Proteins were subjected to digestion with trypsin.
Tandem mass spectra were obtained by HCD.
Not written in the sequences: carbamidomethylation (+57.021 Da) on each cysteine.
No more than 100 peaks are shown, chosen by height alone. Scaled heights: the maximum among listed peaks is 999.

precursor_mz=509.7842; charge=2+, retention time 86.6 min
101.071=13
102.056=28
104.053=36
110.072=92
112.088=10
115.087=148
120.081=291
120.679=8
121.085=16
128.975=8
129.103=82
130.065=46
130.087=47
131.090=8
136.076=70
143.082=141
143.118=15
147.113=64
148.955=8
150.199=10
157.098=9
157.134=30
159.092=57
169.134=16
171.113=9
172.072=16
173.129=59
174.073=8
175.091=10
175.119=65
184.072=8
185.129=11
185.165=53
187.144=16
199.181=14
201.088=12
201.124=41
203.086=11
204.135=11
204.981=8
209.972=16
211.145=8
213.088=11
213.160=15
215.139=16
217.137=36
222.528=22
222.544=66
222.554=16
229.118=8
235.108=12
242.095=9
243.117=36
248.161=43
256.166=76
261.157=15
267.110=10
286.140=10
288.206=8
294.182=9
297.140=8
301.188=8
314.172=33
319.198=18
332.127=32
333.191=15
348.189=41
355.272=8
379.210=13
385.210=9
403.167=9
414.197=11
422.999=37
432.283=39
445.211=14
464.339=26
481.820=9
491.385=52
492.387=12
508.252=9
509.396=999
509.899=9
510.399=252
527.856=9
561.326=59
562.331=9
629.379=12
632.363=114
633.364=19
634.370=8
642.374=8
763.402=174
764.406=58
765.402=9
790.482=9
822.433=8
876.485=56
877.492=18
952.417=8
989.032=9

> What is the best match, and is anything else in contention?
(carb)-VIMAELATK
P(correct): 0.99

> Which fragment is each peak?
147.113,y1
248.161,y2
319.198,y3
432.283,y4
561.326,y5
632.363,y6
763.402,y7
876.485,y8
143.082,b1
256.166,b2
129.103,y1-H2O
130.087,y1-NH3
301.188,y3-H2O
115.087,a1
314.172,internal-AEL
332.127,internal-MAE
385.210,internal-AELA
445.211,internal-IMAE
102.056,immonium E
104.053,immonium M
131.090,y1-NH3 13C
562.331,y5 13C
633.364,y6 13C
634.370,y6 13C2
764.406,y7 13C
765.402,y7 13C2
877.492,y8 13C

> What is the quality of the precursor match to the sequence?
The theoretical value, m/z 509.7837, yields a relative error of +1.0 ppm.